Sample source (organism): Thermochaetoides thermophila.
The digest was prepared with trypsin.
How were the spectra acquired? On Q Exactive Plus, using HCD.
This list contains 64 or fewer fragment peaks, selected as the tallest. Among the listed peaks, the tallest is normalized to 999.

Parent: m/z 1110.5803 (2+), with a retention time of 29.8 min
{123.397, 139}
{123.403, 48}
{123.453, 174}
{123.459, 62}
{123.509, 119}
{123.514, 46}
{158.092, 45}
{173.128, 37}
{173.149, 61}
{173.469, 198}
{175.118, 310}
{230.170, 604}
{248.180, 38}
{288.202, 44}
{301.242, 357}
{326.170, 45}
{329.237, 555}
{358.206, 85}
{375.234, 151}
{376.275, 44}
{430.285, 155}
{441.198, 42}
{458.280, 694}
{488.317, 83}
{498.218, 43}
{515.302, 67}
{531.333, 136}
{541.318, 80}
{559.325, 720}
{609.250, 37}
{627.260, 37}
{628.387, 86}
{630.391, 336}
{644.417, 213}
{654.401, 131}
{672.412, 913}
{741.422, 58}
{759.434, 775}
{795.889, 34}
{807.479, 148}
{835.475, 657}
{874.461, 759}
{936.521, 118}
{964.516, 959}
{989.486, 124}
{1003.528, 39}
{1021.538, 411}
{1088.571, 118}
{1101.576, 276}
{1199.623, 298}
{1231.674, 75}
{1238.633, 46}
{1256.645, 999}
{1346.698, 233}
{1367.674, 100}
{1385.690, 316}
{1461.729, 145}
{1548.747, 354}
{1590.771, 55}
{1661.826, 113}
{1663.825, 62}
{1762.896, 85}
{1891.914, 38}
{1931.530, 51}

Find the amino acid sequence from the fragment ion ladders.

With m/z 1110.5803 and charge 2+, the precursor has a neutral mass of 2219.146 Da.

From a start of water plus a proton (19.018), the y ions read from the C-terminal end:
y1 175.118: +156.100 = R
y2 288.202: +113.084 = L/I
y3 375.234: +87.032 = S
y4 488.317: +113.083 = L/I
y6 630.391: +142.074 = maybe A + A
y7 759.434: +129.043 = E
y8 874.461: +115.027 = D
y9 989.486: +115.025 = D
y11 1199.623: +210.137 = tentatively L/I + P, order unknown
y12 1256.645: +57.022 = G
y13 1385.690: +129.045 = E
y14 1548.747: +163.057 = Y
y16 1762.896: +214.149 = tentatively L/I + T, order unknown
From: last y ion; to: whole peptide (MH+); difference: 457.26 = tentatively D + L/I, or E + V, or M + P, or N + N, after taking off the terminal +229.16, order unknown

b ions read from the N-terminal end; the starting point is a proton (1.007):
b1 329.237: +328.230 = V with the terminal +229.16
b2 458.280: +129.043 = E
b3 559.325: +101.045 = T
b4 672.412: +113.087 = L/I
b5 835.475: +163.063 = Y
b6 964.516: +129.041 = E
b7 1021.538: +57.022 = G
b9 1231.674: +210.136 = tentatively L/I + P, order unknown
b10 1346.698: +115.024 = D
b11 1461.729: +115.031 = D
b12 1590.771: +129.042 = E

These singly charged ions give only part of the sequence: (tmt)-VETLYEG[gap 210.136]DDE[gap 142.074]LSLR. Leu and Ile weigh the same, so both are written L.

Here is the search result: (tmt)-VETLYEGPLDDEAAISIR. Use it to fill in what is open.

PL accounts for the 210.136 gap (calc. 210.137).
AA accounts for the 142.074 gap (calc. 142.074).
The whole peptide comes to 2219.152 Da, against 2219.146 measured.

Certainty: secure, 99%
Fragment annotation: 175.118 -> y1+, 288.202 -> y2+, 375.234 -> y3+, 488.317 -> y4+, 630.391 -> y6+, 759.434 -> y7+, 874.461 -> y8+, 989.486 -> y9+, 1199.623 -> y11+, 1256.645 -> y12+, 1385.690 -> y13+, 1548.747 -> y14+, 1762.896 -> y16+, 1891.914 -> y17+, 329.237 -> b1+, 458.280 -> b2+, 559.325 -> b3+, 672.412 -> b4+, 835.475 -> b5+, 964.516 -> b6+, 1021.538 -> b7+, 1231.674 -> b9+, 1346.698 -> b10+, 1461.729 -> b11+, 1590.771 -> b12+, 158.092 -> y1-NH3+, 358.206 -> y3-NH3+, 741.422 -> y7-H2O+, 1238.633 -> y12-H2O+, 1367.674 -> y13-H2O+, 541.318 -> b3-H2O+, 654.401 -> b4-H2O+, 1003.528 -> b7-H2O+, 301.242 -> a1+, 430.285 -> a2+, 531.333 -> a3+, 644.417 -> a4+, 807.479 -> a5+, 936.521 -> a6+, 1101.576 -> parent-H2O++, 326.170 -> internal-PLD, 441.198 -> internal-PLDD, 230.170 -> intact tag